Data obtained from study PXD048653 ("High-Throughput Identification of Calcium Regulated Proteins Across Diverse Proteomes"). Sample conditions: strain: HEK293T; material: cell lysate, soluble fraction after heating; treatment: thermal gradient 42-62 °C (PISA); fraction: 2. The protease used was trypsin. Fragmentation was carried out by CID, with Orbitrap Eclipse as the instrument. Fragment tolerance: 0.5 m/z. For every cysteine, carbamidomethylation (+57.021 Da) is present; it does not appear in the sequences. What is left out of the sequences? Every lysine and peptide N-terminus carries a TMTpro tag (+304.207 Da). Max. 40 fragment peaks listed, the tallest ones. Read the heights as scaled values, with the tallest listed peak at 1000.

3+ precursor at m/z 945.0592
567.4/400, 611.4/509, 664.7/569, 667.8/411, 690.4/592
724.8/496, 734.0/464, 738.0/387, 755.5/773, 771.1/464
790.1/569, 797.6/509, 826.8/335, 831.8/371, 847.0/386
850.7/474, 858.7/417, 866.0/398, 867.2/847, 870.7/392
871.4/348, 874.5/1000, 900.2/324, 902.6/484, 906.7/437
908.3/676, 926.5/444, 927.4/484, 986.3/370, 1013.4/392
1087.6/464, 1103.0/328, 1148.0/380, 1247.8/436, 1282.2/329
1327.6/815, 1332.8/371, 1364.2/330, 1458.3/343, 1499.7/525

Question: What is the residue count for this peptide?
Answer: Residues: 20.

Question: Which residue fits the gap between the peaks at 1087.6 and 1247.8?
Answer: Here the gap is 160.2, a match for cysteine (C) with carbamidomethylation with its residue mass of 160.0.

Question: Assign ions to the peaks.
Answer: {"567.4": "b2", "611.4": "y2", "755.5": "y4", "1087.6": "y7", "1247.8": "y8", "1327.6": "b9", "1499.7": "b11"}

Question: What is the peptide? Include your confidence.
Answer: M[+15.9949]DPNCSCAAGDSCTCAGSCK
P(correct): 99%